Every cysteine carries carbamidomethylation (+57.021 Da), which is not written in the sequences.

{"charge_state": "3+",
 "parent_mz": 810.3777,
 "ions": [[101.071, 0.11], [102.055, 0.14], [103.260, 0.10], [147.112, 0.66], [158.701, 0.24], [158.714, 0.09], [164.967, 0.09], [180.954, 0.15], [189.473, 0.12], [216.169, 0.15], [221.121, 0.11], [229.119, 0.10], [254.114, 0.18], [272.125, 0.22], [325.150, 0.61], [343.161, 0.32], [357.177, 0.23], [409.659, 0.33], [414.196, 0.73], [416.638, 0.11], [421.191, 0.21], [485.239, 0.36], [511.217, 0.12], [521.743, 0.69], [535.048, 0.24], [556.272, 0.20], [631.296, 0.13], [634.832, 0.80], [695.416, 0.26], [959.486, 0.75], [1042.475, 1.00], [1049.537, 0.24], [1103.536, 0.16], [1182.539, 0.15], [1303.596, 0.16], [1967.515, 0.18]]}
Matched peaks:
| m/z | ion |
|---|---|
| 147.112 | y1 +K |
| 1042.475 | y12 |
| 521.743 | y12++ |
| 272.125 | b3 +(ac)-AAS |
| 343.161 | b4 +A |
| 414.196 | b5 +A |
| 485.239 | b6 +A |
| 556.272 | b7 +A |
| 254.114 | b3-H2O |
| 325.150 | b4-H2O |
| 102.055 | imm. E |
Matches:
1) (ac)-AASAAAASAAAASAASGSPGPGEGSAGGEK (confidence 0.60)

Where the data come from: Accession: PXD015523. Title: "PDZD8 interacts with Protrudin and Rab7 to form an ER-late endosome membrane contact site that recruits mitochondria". This sample is of Homo sapiens origin. Experimental condition: strain: HCT116; material: cells; treatment: DSP crosslinking; extract: immunoprecipitation, on-bead tryptic digest. Proteins were digested with trypsin. Tandem mass spectra were obtained on Q Exactive Plus. Fragments with a clear isotope pattern were recalculated as singly charged ions.